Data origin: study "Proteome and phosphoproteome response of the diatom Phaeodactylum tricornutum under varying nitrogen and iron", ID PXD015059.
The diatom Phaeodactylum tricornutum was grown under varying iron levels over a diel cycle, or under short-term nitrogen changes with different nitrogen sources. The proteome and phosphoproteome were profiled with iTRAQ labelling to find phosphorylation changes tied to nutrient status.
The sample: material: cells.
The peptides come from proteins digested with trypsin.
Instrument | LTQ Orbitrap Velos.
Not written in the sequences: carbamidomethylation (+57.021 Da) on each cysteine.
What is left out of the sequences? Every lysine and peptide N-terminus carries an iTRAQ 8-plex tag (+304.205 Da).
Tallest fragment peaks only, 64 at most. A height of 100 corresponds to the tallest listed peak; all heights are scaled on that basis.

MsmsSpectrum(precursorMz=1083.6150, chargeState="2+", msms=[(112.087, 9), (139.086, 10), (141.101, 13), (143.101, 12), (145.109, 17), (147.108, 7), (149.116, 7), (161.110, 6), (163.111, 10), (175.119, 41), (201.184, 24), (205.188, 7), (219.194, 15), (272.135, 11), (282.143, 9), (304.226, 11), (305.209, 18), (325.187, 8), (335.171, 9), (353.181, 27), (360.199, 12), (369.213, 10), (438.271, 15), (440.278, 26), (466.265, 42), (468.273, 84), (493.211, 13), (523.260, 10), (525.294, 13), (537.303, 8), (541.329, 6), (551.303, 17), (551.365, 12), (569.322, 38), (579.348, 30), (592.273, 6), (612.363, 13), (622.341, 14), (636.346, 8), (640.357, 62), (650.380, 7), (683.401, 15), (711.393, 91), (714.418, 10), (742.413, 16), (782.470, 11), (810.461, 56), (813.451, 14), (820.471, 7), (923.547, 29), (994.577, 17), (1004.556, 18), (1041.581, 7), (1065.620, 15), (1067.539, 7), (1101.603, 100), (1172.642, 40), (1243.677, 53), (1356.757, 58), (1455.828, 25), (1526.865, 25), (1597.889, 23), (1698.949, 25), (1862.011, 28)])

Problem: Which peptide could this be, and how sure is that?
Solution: YTAAVLAAPPSALLYANR, 0.99

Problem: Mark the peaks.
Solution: [(1101.603, "y10"), (711.393, "b4"), (468.273, "b1"), (640.357, "b3"), (1356.757, "y13"), (810.461, "b5"), (1243.677, "y12"), (466.265, "internal-PPSAL"), (175.119, "y1"), (1172.642, "y11"), (569.322, "b2"), (579.348, "internal-PPSALL"), (923.547, "b6"), (353.181, "internal-APPS"), (440.278, "a1"), (1455.828, "y14"), (1698.949, "y17"), (1526.865, "y15"), (1597.889, "y16"), (305.209, "cleaved tag"), (1004.556, "y9"), (551.303, "y10++"), (994.577, "b7"), (683.401, "a4"), (1065.620, "b8"), (622.341, "y12++"), (612.363, "a3"), (360.199, "y3"), (782.470, "a5"), (272.135, "y2-NH3"), (369.213, "internal-PSAL"), (523.260, "y4"), (282.143, "internal-PPS"), (112.087, "immonium R-NH3"), (636.346, "y5"), (820.471, "y7"), (541.329, "a2")]

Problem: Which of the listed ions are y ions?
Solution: y1, y3, y4, y5, y7, y9, y10, y11, y12, y13, y14, y15, y16 and y17.